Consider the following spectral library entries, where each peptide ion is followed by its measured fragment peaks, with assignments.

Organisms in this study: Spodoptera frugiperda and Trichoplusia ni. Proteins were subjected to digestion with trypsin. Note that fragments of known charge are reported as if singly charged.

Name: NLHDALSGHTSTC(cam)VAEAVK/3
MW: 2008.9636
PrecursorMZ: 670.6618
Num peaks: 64
110.07 100 immonium H
120.08 13
129.10 46 y1-H2O+
130.09 27 y1-NH3+
136.08 7
147.11 40 y1+
149.07 41
155.12 6
175.12 20
183.11 10
185.09 7
185.17 9
200.14 43 a2+
201.09 7
212.10 8
228.13 6 b2+
243.08 20
246.18 13 y2+
251.15 7
253.09 19
260.11 50
289.16 7
317.22 13 y3+
347.18 13 b3-H2O+
361.15 11 TC(cam)V internal
365.19 11 b3+
390.21 21
480.22 7 b4+
503.29 8
517.30 7 y5+
581.27 7
617.34 11
690.34 7
718.33 6
731.38 26
776.40 6 y7+
790.38 8 b8-H2O+
878.45 37
917.46 10 a9+
945.45 7 b9+
964.48 16 y9+
979.50 36
1036.52 7
1062.53 6
1065.52 18 y10+
1080.54 78
1114.57 27
1172.58 7
1184.57 6 y11-H2O+
1190.59 9
1191.58 6
1266.56 8
1285.59 6
1303.60 6
1337.59 7
1376.60 7 b13-H2O+
1394.61 11 b13+
1466.64 10
1493.68 6 b14+
1627.77 7 y16-H2O+
1645.78 10 y16+
1764.83 14 y17-H2O+
1782.85 18 y17+
2011.31 25
P(correct): 99%

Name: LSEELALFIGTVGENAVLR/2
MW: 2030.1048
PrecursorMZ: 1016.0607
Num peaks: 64
120.08 7 immonium F
129.10 3
175.12 27 y1+
183.11 2 b2-H2O+
185.13 3 LA internal
199.07 3 SE-H2O internal
201.12 7 b2+
217.08 11 SE internal
243.13 7 EL internal
256.13 7
259.09 8 EE internal
261.09 6
261.16 3 LF internal
288.20 6 y2+
298.21 7 LAL internal
312.16 8 b3-H2O+
314.17 6 ELA internal
328.11 7 SEE-H2O internal
330.17 3 b3+
343.11 10
346.12 20 SEE internal
354.16 12 EEL-H2O internal
357.25 3
369.21 9
372.18 3 EEL internal
383.19 3
409.24 2
425.20 3
431.21 2 a4+
434.20 6
440.21 3
441.20 16 b4-H2O+
445.28 5 LALF internal
459.21 21 b4+
471.22 5
474.15 3
512.24 20
527.27 6
530.25 16
544.30 3
554.28 3 b5-H2O+
572.36 11
598.31 8
603.19 9
615.33 6 a6+
625.32 19 b6-H2O+
643.33 21 b6+
646.28 3
659.31 2
701.39 3 y6+
702.26 3
756.42 5 b7+
758.41 36 y7+
790.40 7
857.48 16 y8+
931.45 6
958.53 26 y9+
997.55 8 y10-H2O+
1028.57 3
1128.64 78 y11+
1258.69 3 y12-NH3+
1275.71 100 y12+
1388.79 53 y13+
1459.83 40 y14+
P(correct): 99%

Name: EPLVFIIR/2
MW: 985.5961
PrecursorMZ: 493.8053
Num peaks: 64
110.07 3
115.09 2
116.07 2
120.08 34 immonium F
129.10 5
130.09 2
132.10 6
136.08 4
143.12 1
147.11 3
156.11 3
158.09 4 y1-NH3+
169.13 2
175.12 35 y1+
177.10 2
181.10 20
183.15 7 PL-CO internal
185.16 34 LV-CO internal
187.11 2
187.14 5
197.13 2
199.11 5 a2+
199.18 3 II-CO internal
203.07 2
209.09 21 b2-H2O+
211.14 5 PL internal
213.16 6 LV internal
215.11 2
215.14 14
217.13 3
219.15 3 VF-CO internal
221.13 4
227.10 2 b2+
227.18 2 II internal
233.15 22
233.17 28 FI-CO internal
234.17 4
243.13 5
245.13 2
247.14 4 VF internal
249.12 8
261.16 25 FI internal
271.18 16 y2-NH3+
288.20 16 y2+
294.18 17
322.18 3 b3-H2O+
344.20 2
356.22 3
360.23 6 LVF internal
362.21 22
374.24 1 FII internal
384.26 3 y3-NH3+
393.25 14
398.22 1
401.29 28 y3+
421.24 6 b4-H2O+
429.29 2 y7++
472.28 2
475.29 2
531.33 5 y4-NH3+
548.36 100 y4+
615.36 2
647.42 37 y5+
760.51 28 y6+
P(correct): 99%